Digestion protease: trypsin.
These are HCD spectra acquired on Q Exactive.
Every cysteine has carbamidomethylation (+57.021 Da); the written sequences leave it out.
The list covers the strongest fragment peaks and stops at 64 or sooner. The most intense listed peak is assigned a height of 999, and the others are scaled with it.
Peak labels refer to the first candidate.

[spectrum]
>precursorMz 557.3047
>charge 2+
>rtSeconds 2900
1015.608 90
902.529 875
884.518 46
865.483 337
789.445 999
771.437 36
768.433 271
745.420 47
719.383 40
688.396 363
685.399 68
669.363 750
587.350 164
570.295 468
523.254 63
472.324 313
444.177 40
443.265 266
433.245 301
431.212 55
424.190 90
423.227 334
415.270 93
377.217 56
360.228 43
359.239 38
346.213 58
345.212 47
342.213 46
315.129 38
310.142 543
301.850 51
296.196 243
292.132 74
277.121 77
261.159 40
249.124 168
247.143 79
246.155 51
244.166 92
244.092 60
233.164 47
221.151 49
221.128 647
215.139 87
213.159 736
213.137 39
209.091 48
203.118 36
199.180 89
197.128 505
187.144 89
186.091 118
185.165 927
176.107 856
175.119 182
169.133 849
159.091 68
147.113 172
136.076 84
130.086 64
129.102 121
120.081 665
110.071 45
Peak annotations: 147.113 is y1 +K | 310.142 is y2 +M(+31.99) | 423.227 is y3 +I | 570.295 is y4 +F | 669.363 is y5 +V | 768.433 is y6 +V | 865.483 is y7 +P | 433.245 is y7++ | 249.124 is b2 +FT | 129.102 is y1-H2O | 130.086 is y1-NH3 | 292.132 is y2-H2O | 221.128 is a2 | 296.196 is internal-PVV | 346.213 is internal-VVF | 360.228 is internal-VFI | 424.190 is internal-FIM(+31.99) | 443.265 is internal-PVVF | 523.254 is internal-VFIM(+31.99) | 719.383 is internal-PVVFIM(+31.99) | 120.081 is immonium F
Best match: FTPVVFIM(+31.99)K
Match confidence: 0.90
Alternatives: -
Modifications: dioxidation on M8 | Formula: C54H84N10O13S | Share of listed intensity explained: 40% | Backbone bonds with an ion: 7 of 8